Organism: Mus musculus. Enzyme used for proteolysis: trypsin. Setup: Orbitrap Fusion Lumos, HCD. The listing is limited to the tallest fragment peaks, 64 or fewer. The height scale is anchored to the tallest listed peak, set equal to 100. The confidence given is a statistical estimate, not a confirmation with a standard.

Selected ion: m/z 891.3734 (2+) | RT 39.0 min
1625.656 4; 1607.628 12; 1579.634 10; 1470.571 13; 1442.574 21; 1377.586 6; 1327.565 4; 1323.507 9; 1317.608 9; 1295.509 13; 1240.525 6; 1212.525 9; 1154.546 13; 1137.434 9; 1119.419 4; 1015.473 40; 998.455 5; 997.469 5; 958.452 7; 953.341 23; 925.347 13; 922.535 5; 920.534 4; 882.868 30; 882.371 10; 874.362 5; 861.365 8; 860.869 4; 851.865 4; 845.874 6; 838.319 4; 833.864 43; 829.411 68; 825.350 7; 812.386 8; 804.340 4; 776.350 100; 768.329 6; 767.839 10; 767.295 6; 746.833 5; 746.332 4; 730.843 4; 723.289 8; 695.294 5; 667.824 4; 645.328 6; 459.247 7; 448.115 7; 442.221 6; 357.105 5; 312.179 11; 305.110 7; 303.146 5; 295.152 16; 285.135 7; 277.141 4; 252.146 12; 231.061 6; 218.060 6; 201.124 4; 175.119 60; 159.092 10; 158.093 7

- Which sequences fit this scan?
  DDGC[Carbamidomethyl]YRGEPSWFHR
Confidence: 0.99

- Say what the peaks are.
  158.093 y(1)-NH3, 159.092 immonium W, 175.119 y(1), 218.060 GC[Carbamidomethyl] internal, 231.061 b(2), 285.135 FH internal, 295.152 y(2)-NH3, 312.179 y(2), 442.221 y(3)-NH3, 448.115 b(4), 459.247 y(3), 645.328 y(4), 667.824 y(10)^2, 767.839 y(12)-NH3^2, 776.350 y(12)^2, 812.386 y(6)-NH3, 825.350 y(13)-NH3^2, 829.411 y(6), 833.864 y(13)^2, 882.371 prec-H2O^2, 882.868 prec-NH3^2, 925.347 a(8), 953.341 b(8), 958.452 y(7), 997.469 y(8)-H2O, 998.455 y(8)-NH3, 1015.473 y(8), 1119.419 b(10)-H2O, 1137.434 b(10), 1154.546 y(9)-NH3, 1295.509 a(11), 1317.608 y(10)-NH3, 1323.507 b(11), 1442.574 a(12), 1470.571 b(12), 1579.634 a(13), 1607.628 b(13)